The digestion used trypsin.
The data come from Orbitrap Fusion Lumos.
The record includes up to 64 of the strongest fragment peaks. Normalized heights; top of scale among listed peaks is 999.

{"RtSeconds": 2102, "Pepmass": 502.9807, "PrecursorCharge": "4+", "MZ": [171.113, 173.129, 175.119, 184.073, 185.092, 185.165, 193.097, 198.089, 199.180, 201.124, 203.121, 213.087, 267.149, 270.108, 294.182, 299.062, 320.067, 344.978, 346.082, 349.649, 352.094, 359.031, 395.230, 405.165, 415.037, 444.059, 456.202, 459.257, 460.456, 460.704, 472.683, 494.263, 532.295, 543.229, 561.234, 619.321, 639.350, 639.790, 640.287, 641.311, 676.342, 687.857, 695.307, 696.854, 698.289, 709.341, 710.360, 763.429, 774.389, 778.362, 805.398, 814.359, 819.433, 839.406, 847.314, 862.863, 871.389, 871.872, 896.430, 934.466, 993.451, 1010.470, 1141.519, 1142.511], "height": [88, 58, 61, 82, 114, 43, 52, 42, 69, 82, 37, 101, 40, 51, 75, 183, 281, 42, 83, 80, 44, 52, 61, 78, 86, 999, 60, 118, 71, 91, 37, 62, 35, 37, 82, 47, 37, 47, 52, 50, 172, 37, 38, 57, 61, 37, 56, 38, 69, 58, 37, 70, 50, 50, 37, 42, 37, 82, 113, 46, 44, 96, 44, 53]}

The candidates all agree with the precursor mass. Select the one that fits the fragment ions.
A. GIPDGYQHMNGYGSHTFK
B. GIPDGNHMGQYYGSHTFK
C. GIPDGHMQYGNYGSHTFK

A: GIPDGYQHMNGYGSHTFK.

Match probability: 0.99
Fragment matches:
ion	m/z
b2	171.113
y2	294.182
y3	395.230
y16^4	460.456
y16^4 M+1	460.704
y4	532.295
y5	619.321
y11^2	639.790
y11^2 M+1	640.287
y6	676.342
y12-NH3^2	695.307
y7	839.406
y15-NH3^2	862.863
y8	896.430
y9-NH3	993.451
y9	1010.470
y10	1141.519